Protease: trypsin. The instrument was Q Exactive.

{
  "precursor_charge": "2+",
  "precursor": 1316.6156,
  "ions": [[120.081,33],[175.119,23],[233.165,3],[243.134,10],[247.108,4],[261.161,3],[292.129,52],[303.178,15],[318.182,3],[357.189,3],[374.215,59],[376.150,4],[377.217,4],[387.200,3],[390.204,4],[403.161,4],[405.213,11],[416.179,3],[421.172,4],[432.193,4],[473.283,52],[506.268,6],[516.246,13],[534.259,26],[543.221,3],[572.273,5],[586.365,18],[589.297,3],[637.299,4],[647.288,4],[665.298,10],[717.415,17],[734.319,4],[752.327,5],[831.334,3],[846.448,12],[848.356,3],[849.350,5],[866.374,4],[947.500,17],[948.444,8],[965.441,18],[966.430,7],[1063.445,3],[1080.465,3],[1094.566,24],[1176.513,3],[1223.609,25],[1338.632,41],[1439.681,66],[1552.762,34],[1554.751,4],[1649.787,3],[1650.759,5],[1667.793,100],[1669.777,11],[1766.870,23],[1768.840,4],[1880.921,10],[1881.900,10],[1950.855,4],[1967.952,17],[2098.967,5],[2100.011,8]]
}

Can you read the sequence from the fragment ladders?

For precursor m/z 1316.6156 and charge 2+: neutral mass 2631.217 Da.

Here is the y series, read from the C-terminus and starting from water plus a proton (19.018):
y1 175.119: +156.101 = R
y2 303.178: +128.059 = Q
y3 374.215: +71.037 = A
y4 473.283: +99.068 = V
y5 586.365: +113.082 = L/I
y6 717.415: +131.050 = M
y7 846.448: +129.033 = E
y8 947.500: +101.052 = T
y9 1094.566: +147.066 = F
y10 1223.609: +129.043 = E
y11 1338.632: +115.023 = D
y12 1439.681: +101.049 = T
y13 1552.762: +113.081 = L/I
y14 1667.793: +115.031 = D
y15 1766.870: +99.077 = V
y16 1880.921: +114.051 = N
y17 1967.952: +87.031 = S
The last y ion falls 664.27 short of MH+, which corresponds to a gap that this step does not resolve

b series, reading in from the N-terminus, initial value a proton (1.007):
b? 292.129: +291.122 = a mass that would fit Q + Y
b? 405.213: +113.084 = L/I
b? 534.259: +129.046 = E
b? 665.298: +131.039 = M
b? 752.327: +87.029 = S
b? 866.374: +114.047 = N
b? 965.441: +99.067 = V
b? 1080.465: +115.024 = D

Partial sequence: {291.122}LEMSNVDLTDEFTEMLVAQR. Each L may be isoleucine.

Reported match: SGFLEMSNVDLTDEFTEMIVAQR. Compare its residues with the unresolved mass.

SGF weighs 291.122, for the gap of 291.122.
The peptide's calculated mass is 2631.220 Da.

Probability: 99%
Assigned peaks:
120.081 → imm(F)
175.119 → y1
233.165 → internal-FL-CO
243.134 → internal-LE
261.161 → internal-FL
292.129 → b3
303.178 → y2
318.182 → internal-GFL
357.189 → y3-NH3
374.215 → y3
377.217 → a4
387.200 → b4-H2O
390.204 → internal-FLE
405.213 → b4
416.179 → internal-SNVD
432.193 → internal-MSNV
473.283 → y4
516.246 → b5-H2O
534.259 → b5
586.365 → y5
637.299 → a6
647.288 → b6-H2O
665.298 → b6
717.415 → y6
734.319 → b7-H2O
752.327 → b7
846.448 → y7
848.356 → b8-H2O
849.350 → b8-NH3
866.374 → b8
947.500 → y8
965.441 → b9
1063.445 → b10-NH3
1080.465 → b10
1094.566 → y9
1176.513 → b11-NH3
1223.609 → y10
1338.632 → y11
1439.681 → y12
1552.762 → y13
1649.787 → y14-H2O
1650.759 → y14-NH3
1667.793 → y14
1766.870 → y15
1880.921 → y16
1967.952 → y17
2098.967 → y18